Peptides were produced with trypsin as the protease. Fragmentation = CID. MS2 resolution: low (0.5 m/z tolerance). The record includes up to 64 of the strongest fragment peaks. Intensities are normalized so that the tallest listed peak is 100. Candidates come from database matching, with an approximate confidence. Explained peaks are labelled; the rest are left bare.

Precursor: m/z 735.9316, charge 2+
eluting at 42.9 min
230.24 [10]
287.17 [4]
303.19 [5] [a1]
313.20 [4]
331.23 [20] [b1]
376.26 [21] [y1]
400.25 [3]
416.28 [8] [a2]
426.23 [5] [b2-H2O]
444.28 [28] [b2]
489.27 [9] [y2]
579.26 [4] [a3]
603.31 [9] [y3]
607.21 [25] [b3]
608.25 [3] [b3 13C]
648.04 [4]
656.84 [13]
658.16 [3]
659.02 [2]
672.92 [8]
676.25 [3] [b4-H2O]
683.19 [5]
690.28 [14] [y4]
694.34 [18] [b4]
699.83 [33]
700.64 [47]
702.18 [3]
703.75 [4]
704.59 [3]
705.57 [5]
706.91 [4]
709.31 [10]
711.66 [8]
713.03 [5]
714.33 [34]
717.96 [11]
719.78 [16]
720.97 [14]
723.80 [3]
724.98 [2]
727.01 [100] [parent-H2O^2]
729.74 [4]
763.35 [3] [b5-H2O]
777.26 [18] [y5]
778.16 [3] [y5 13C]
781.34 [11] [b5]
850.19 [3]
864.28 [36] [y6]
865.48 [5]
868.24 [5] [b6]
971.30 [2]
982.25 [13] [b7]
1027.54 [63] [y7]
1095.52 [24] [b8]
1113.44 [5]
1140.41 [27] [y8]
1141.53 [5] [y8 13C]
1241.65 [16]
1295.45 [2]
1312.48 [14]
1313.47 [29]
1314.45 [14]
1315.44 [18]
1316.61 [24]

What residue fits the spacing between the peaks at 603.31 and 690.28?
Gap: 86.97 | Match: serine (S) | Residue mass: 87.03

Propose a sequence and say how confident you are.
[TMT6plex]-TIYSSSNLK[TMT6plex] (0.99)

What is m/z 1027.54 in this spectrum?
m/z 1027.54 is y7: the last 7 residues (YSSSNLK), charge 1+.

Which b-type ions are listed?
b1, b2, b3, b4, b5, b6, b7 and b8.

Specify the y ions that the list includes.
y1, y2, y3, y4, y5, y6, y7 and y8.